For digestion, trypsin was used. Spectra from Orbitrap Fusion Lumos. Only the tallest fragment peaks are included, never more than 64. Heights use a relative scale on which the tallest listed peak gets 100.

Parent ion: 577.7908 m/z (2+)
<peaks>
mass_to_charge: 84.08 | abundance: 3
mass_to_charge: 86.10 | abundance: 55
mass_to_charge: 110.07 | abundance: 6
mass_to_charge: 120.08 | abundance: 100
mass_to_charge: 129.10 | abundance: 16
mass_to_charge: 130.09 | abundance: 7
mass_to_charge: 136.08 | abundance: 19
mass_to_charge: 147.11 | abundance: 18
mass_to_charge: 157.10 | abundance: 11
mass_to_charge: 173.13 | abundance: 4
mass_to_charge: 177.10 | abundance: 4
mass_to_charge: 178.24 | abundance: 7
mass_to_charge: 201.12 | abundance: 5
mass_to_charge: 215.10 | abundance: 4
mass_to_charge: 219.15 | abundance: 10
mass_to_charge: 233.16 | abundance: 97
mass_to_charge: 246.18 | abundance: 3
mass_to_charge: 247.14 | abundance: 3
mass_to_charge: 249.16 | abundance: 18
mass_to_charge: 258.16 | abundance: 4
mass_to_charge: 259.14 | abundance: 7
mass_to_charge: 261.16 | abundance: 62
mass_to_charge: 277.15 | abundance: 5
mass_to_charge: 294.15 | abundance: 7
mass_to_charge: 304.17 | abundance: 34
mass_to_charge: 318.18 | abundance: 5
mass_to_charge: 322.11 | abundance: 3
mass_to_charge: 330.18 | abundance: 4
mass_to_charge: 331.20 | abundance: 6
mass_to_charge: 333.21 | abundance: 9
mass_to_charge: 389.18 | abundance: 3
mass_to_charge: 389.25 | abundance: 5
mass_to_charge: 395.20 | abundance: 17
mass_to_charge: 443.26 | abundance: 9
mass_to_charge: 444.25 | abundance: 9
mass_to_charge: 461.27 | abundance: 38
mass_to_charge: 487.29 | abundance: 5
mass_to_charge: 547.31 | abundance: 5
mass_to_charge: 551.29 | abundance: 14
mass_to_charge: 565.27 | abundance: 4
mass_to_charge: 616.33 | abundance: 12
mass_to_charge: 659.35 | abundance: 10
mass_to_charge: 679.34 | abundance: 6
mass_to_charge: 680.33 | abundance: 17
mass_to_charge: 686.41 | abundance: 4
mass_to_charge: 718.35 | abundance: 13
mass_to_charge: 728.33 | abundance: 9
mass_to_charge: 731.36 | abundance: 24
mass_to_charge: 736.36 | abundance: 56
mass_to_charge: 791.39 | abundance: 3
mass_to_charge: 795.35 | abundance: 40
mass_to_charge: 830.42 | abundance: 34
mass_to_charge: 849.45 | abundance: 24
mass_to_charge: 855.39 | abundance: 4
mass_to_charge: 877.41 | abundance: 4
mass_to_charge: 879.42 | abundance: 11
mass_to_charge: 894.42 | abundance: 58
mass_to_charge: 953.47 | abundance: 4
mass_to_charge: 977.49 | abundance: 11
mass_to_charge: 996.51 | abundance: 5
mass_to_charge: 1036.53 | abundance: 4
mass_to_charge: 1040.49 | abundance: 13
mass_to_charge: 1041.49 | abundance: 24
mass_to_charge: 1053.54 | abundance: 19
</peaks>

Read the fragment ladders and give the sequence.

Precursor (2+) at m/z 577.7908: neutral mass 1153.567 Da.

y fragments, read from the C-terminus, starting with one water and one proton (19.018):
y1 147.11: +128.09 = K
y2 294.15: +147.04 = M(+15.99)
y3 395.20: +101.05 = T
y 551.29: +156.09 = a mass that would fit R, or G + V
y 680.33: +129.04 = E
y 795.35: +115.02 = D
y 894.42: +99.07 = V
y 1041.49: +147.07 = F
Last y ion to MH+: 113.08 = L/I

What the steps support is LFVDE<156.09>TM[Oxidation]K; they leave the rest open. I and L are not distinguished.

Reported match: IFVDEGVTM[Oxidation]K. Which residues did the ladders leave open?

156.09 = GV (calculated 156.090)
The whole peptide comes to 1153.569 Da, against 1153.567 measured.

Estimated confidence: high, 99%
Fragment assignments: 147.11 y1 | 294.15 y2 | 395.20 y3 | 551.29 y5 | 680.33 y6 | 795.35 y7 | 894.42 y8 | 1041.49 y9 | 261.16 b2 | 129.10 y1-18 | 130.09 y1-17 | 331.20 y3-64 | 487.29 y5-64 | 616.33 y6-64 | 731.36 y7-64 | 830.42 y8-64 | 977.49 y9-64 | 233.16 a2 | 157.10 internal GV | 173.13 internal VT-28 | 201.12 internal VT | 215.10 internal VD | 219.15 internal FV-28 | 247.14 internal FV | 84.08 imm(K-17) | 86.10 imm(L/I) | 120.08 imm(F)